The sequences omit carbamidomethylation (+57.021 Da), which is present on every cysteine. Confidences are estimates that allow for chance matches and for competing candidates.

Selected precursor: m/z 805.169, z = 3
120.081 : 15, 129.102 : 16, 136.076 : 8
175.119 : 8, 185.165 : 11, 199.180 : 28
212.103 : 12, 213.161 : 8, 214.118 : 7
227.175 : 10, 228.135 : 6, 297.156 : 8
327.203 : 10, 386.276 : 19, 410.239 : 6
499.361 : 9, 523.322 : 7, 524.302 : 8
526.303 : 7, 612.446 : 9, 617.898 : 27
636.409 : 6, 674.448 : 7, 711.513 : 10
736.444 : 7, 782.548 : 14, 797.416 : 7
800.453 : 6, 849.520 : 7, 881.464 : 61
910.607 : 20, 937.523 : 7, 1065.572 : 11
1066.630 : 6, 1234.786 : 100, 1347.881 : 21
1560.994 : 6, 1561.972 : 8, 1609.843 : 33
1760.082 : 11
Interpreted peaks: y3 386.276 | y4 499.361 | y5 612.446 | y6 711.513 | y7 782.548 | y8 910.607 | y11 1234.786 | y11++ 617.898 | y12 1347.881 | y12++ 674.448 | y15 1560.994 | y17 1760.082 | b2 227.175 | b12 1066.630 | y1-H2O 129.102 | b6-H2O 523.322 | b7-H2O 636.409 | a2 199.180 | int. VL-CO 185.165 | int. PN 212.103 | int. VL 213.161 | int. GGV 214.118 | int. NI 228.135 | int. LGGV 327.203
ID: LLGGVTIAQGGVLPNIQAVLLPK[+14.0157]K (0.40)
Precursor neutral mass: 2412.485 Da

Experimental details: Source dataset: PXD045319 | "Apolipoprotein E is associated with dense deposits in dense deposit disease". The origin of the sample is Homo sapiens. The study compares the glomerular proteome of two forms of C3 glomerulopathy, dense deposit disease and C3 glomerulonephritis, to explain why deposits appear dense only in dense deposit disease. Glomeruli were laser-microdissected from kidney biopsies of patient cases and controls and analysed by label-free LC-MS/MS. Sample conditions: material: laser-microdissected glomeruli (FFPE kidney biopsy). enzyme=trypsin.